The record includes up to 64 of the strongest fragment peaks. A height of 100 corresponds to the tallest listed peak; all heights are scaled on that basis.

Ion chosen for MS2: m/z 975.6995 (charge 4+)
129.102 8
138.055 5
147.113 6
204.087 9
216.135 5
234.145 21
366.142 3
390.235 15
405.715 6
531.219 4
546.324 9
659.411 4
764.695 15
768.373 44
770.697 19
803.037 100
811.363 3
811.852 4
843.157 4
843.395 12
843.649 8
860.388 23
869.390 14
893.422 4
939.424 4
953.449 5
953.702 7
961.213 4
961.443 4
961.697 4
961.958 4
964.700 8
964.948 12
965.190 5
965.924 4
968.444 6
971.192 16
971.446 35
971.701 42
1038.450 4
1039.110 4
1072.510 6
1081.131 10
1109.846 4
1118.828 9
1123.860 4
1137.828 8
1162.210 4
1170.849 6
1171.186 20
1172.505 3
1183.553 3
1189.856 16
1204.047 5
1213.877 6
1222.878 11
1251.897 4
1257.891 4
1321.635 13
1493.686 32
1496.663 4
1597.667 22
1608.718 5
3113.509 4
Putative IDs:
1) VGC[+57.0215]VDTRSGNC[+57.0215]YLDIRPRGDN[+0.9840]GDTAC[+57.0215]SNEIGVGVSK (very likely, 85%)
Chemical formula: C156H255N51O60S3 | Mass error: +1.4 ppm | Share of listed intensity explained: 72% | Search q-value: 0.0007 | Organism: Rattus norvegicus | Neutral mass: 3898.769 Da | Stretches of unproven order: V1-V4, T6-D14, I15-D20, G22-D23, T24-E29
Fragment ions:
129.102 → a2
147.113 → y1
216.135 → y2-H2O
234.145 → y2
390.235 → y4
531.219 → b5
546.324 → y6
659.411 → y7
764.695 → b20³⁺
768.373 → y22³⁺
803.037 → b21³⁺
860.388 → b23³⁺
971.192 → precursor-H2O⁴⁺
971.446 → precursor-NH3⁴⁺
971.701 → precursor-NH3⁴⁺+i
1081.131 → b29³⁺
1118.828 → b30³⁺
1123.860 → y31³⁺
1137.828 → b31³⁺
1162.210 → y32³⁺
1170.849 → b32³⁺
1171.186 → b32³⁺+i
1189.856 → b33³⁺
1204.047 → b21²⁺
1222.878 → b34³⁺
1251.897 → b35³⁺
1321.635 → y13
1493.686 → y15
1597.667 → b14
1608.718 → y16

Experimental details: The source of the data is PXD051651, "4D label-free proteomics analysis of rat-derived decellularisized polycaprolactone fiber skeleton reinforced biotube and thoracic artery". Sample species: Rattus norvegicus. Experimental condition: material: decellularized polycaprolactone fiber reinforced biotube. Proteins were digested with trypsin. Mass spectrometer Orbitrap Fusion, fragmentation HCD.